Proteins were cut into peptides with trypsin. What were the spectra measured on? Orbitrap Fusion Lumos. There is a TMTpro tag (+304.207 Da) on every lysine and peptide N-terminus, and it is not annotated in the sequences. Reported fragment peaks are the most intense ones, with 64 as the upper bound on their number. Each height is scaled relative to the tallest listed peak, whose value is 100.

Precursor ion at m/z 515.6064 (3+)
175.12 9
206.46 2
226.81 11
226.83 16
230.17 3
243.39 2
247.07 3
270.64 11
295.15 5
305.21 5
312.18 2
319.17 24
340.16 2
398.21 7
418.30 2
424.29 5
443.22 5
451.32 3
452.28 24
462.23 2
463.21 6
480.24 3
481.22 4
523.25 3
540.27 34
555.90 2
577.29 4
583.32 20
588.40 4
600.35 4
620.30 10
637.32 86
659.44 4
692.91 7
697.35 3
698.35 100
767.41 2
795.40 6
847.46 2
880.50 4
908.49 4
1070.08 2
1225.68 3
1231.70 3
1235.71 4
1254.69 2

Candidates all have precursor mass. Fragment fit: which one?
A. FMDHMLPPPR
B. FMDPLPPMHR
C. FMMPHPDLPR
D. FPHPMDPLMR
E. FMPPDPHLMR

Answer B: FMDPLPPMHR. Compare the matched b and y ions: 7 for A, 13 for B, 4 for C, 2 for D and 3 for E.

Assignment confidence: 0.99
Peak identities: 175.12 -> y1+, 247.07 -> internal MD, 270.64 -> y4++, 295.15 -> y2-NH3+, 305.21 -> intact tag, 312.18 -> y2+, 319.17 -> y5++, 424.29 -> a1+, 443.22 -> y3+, 452.28 -> b1+, 463.21 -> internal PPMH, 523.25 -> y4-NH3+, 540.27 -> y4+, 583.32 -> b2+, 620.30 -> y5-NH3+, 637.32 -> y5+, 698.35 -> b3+, 767.41 -> a4+, 795.40 -> b4+, 847.46 -> y7+, 880.50 -> a5+, 908.49 -> b5+